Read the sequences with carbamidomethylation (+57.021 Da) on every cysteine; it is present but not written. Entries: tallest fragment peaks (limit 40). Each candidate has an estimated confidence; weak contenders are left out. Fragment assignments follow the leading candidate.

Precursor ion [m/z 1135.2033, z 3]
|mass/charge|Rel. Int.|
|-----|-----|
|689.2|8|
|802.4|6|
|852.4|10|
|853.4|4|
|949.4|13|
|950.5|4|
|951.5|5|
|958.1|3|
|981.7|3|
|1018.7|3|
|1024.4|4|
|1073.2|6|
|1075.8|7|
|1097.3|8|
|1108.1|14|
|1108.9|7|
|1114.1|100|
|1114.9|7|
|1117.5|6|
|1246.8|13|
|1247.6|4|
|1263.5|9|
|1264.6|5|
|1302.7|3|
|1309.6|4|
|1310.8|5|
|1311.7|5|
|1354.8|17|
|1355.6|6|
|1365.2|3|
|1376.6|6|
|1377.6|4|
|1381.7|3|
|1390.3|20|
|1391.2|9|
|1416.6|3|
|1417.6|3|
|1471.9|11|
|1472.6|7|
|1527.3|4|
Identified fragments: 689.2 y5, 802.4 y6, 949.4 y7, 1263.5 y9, 1376.6 y10, 1246.8 y20^2, 1354.8 y22^2, 1390.3 y23^2, 1471.9 y24^2, 1117.5 y8-H2O, 950.5 y7 M+1, 1264.6 y9 M+1, 1377.6 y10 M+1
Candidate: DAM[Oxidation]QYASESKDTELAEELLQWFLQEEKR
Estimated probability: 0.90
Monoisotopic mass: 3402.5926 Da; Mass error: -1.3 ppm; Explained intensity: 34%; Source protein: Clathrin heavy chain 1 (CLTC, Q00610); Location: 1536-1563; Organism: Homo sapiens; Order not shown by the fragments: D1-Q4, S7-E8, S9-L18, Q20-W21, Q24-R28

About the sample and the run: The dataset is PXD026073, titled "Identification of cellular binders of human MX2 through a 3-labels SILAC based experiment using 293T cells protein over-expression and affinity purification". The sample was prepared from Homo sapiens. Experimental condition: strain: 293T; material: cell lysate; extract: streptavidin affinity purification. Digested with trypsin. Measurements were performed with LTQ Orbitrap Velos as the instrument. MS2 resolution: low (0.5 m/z tolerance).